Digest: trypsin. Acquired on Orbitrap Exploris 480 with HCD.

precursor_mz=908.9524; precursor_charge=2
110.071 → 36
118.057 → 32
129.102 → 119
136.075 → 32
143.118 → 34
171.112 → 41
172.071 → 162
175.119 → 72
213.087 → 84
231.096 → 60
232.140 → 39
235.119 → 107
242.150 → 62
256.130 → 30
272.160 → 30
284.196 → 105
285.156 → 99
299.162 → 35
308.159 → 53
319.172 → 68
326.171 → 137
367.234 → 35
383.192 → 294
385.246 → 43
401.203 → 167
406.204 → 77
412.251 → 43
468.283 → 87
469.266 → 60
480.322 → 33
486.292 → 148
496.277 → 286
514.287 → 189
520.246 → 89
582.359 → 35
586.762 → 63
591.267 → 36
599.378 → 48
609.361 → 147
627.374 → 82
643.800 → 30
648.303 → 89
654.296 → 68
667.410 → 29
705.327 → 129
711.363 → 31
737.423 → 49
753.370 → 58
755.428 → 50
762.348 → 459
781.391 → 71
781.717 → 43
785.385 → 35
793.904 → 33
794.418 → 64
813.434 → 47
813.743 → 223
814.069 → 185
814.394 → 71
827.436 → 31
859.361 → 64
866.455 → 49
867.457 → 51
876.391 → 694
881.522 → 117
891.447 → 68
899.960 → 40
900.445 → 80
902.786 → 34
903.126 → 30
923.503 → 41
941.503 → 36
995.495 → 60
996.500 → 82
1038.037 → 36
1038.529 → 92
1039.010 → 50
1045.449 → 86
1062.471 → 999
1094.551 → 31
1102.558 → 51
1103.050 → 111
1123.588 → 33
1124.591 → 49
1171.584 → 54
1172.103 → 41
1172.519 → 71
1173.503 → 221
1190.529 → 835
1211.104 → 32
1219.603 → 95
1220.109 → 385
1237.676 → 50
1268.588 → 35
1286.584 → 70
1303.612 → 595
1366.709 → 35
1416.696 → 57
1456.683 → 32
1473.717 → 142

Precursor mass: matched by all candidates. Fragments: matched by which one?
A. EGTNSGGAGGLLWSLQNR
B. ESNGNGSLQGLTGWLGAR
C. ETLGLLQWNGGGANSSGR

Candidate C. Number of matched b and y ions: 1 for A, 1 for B and 21 for C.

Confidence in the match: secure, 99%
Fragment annotation: [(1062.47, "y11+"), (1190.53, "y12+"), (876.39, "y10+"), (1303.61, "y13+"), (762.35, "y9+"), (383.19, "b4-H2O+"), (496.28, "b5-H2O+"), (1173.50, "y12-NH3+"), (514.29, "b5+"), (401.20, "b4+"), (486.29, "a5+"), (609.36, "b6-H2O+"), (1473.72, "y15+"), (326.17, "b3-H2O+"), (705.33, "y8+"), (284.20, "int. LGL"), (1038.53, "b9-NH3+"), (648.30, "y7+"), (520.25, "y5+"), (1045.45, "y11-NH3+"), (213.09, "b2-H2O+"), (627.37, "b6+"), (900.45, "precursor-NH3++"), (406.20, "y4+"), (175.12, "y1+"), (1172.52, "y12-H2O+"), (1286.58, "y13-NH3+"), (319.17, "y3+"), (859.36, "y10-NH3+"), (586.76, "y12-H2O++"), (242.15, "int. LQ"), (231.10, "b2+"), (1416.70, "y14+"), (755.43, "b7+"), (737.42, "b7-H2O+"), (599.38, "a6+"), (385.25, "int. TLGL"), (923.50, "b8-H2O+"), (171.11, "int. LG"), (232.14, "y2+"), (941.50, "b8+"), (785.39, "y16-NH3++"), (143.12, "int. LG-CO"), (793.90, "y16++"), (1456.68, "y15-NH3+"), (272.16, "int. TLG"), (643.80, "y13-NH3++")]
Likely co-fragmented peptide: NGIPHEGMYTKQELKELVAYCAAR (3+), giving b2+ 172.07, b3+ 285.16, y7+ 753.37, y8+ 866.46, y9+ 995.50, y10+ 1123.59